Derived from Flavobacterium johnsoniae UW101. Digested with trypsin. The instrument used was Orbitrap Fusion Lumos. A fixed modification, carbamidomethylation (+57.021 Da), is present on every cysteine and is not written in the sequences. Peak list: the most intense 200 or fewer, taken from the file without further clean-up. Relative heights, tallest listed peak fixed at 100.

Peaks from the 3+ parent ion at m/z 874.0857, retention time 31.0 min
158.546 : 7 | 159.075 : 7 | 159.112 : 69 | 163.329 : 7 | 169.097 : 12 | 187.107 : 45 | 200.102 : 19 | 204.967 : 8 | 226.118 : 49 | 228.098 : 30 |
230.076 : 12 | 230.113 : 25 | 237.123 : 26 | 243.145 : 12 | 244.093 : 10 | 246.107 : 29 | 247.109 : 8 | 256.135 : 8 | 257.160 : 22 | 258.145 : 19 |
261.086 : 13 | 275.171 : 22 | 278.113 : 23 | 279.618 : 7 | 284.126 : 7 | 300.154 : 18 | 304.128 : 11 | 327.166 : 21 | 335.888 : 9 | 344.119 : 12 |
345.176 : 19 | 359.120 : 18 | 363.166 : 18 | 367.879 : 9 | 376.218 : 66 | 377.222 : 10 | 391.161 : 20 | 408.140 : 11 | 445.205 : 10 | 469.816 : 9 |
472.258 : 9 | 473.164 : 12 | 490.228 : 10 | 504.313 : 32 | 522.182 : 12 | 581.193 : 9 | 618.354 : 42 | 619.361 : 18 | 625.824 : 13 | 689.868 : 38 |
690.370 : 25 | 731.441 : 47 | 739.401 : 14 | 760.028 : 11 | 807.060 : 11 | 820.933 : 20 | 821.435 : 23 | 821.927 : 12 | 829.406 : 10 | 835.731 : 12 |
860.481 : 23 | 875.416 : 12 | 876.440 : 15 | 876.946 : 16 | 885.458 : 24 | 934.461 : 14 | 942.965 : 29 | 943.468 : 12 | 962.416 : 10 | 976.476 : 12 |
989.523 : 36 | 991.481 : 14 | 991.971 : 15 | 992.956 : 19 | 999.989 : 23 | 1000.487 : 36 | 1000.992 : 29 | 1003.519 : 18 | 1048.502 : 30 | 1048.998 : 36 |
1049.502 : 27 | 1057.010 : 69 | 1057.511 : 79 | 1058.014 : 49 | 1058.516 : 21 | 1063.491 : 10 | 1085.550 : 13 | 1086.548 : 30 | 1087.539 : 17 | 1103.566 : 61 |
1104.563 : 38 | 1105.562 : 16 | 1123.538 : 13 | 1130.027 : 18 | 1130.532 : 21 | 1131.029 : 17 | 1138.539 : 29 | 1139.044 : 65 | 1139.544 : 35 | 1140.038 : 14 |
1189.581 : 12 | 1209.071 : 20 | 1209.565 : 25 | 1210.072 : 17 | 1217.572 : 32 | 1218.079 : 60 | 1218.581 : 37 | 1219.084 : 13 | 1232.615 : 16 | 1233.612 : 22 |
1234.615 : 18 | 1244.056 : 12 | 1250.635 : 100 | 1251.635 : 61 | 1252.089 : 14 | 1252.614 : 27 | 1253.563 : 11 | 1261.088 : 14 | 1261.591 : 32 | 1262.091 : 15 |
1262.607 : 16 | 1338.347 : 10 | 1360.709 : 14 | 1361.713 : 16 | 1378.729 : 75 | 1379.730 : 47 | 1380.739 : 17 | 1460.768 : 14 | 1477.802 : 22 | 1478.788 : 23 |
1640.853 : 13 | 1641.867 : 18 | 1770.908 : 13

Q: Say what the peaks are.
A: [(275.171, "y2+ +QK"), (376.218, "y3+ +T"), (504.313, "y4+ +K"), (618.354, "y5+ +N"), (731.441, "y6+ +L"), (860.481, "y7+ +E"), (989.523, "y8+ +E"), (1103.566, "y9+ +N"), (1250.635, "y10+ +F"), (625.824, "y10++"), (1378.729, "y11+ +K"), (689.868, "y11++"), (1477.802, "y12+ +V"), (739.401, "y12++"), (1640.853, "y13+ +Y"), (820.933, "y13++"), (885.458, "y14++ +E"), (942.965, "y15++ +D"), (999.989, "y16++ +N"), (1057.010, "y17++ +N"), (1138.539, "y18++ +Y"), (1217.572, "y20++ +GT"), (1261.088, "y21++ +S"), (187.107, "b2+ +VS"), (345.176, "b4+ +GT"), (257.160, "y2-H2O+"), (258.145, "y2-NH3+"), (1085.550, "y9-H2O+"), (1086.548, "y9-NH3+"), (1232.615, "y10-H2O+"), (1233.612, "y10-NH3+"), (1360.709, "y11-H2O+"), (1361.713, "y11-NH3+"), (1460.768, "y12-NH3+"), (934.461, "y15-NH3++"), (991.481, "y16-NH3++"), (1048.502, "y17-NH3++"), (1130.027, "y18-NH3++"), (1209.071, "y20-NH3++"), (1252.089, "y21-H2O++"), (169.097, "b2-H2O+"), (226.118, "b3-H2O+"), (327.166, "b4-H2O+"), (490.228, "b5-H2O+"), (159.112, "a2+"), (159.075, "int(GT)"), (228.098, "int(SGT-H2O)"), (230.076, "int(ND)"), (230.113, "int(TQ)"), (243.145, "int(NK)"), (244.093, "int(NE)"), (246.107, "int(SGT)"), (278.113, "int(YN)"), (344.119, "int(NND)"), (359.120, "int(NDE)"), (391.161, "int(FNE)"), (408.140, "int(DEY)"), (473.164, "int(NNDE)"), (522.182, "int(NDEY)"), (247.109, "int(SGT) isotope"), (377.222, "y3+ isotope"), (619.361, "y5+ isotope"), (690.370, "y11++ isotope"), (821.435, "y13++ isotope"), (943.468, "y15++ isotope"), (1000.487, "y16++ isotope"), (1000.992, "y16++ 2nd isotope"), (1048.998, "y17-NH3++ isotope"), (1049.502, "y17-NH3++ 2nd isotope"), (1057.511, "y17++ isotope"), (1058.014, "y17++ 2nd isotope"), (1058.516, "y17++ 3rd isotope"), (1104.563, "y9+ isotope"), (1105.562, "y9+ 2nd isotope"), (1130.532, "y18-NH3++ isotope"), (1131.029, "y18-NH3++ 2nd isotope"), (1139.044, "y18++ isotope"), (1139.544, "y18++ 2nd isotope"), (1140.038, "y18++ 3rd isotope"), (1209.565, "y20-NH3++ isotope"), (1210.072, "y20-NH3++ 2nd isotope"), (1218.079, "y20++ isotope"), (1218.581, "y20++ 2nd isotope"), (1219.084, "y20++ 3rd isotope"), (1234.615, "y10-NH3+ isotope"), (1251.635, "y10+ isotope"), (1261.591, "y21++ isotope"), (1262.091, "y21++ 2nd isotope"), (1379.730, "y11+ isotope"), (1380.739, "y11+ 2nd isotope"), (1641.867, "y13+ isotope")]

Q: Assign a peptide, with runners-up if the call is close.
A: VSGTYNNDEYVKFNEELNKTQK [0.99]

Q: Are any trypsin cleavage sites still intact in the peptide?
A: Missed cleavage count: 2; located after K12 and K19.

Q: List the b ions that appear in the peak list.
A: b2 and b4.

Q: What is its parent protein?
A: Hypothetical lipoprotein (Fjoh_4343, A5FBR6), residues 111 to 132.

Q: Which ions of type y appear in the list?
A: y2, y3, y4, y5, y6, y7, y8, y9, y10, y11, y12, y13, y14, y15, y16, y17, y18, y20 and y21.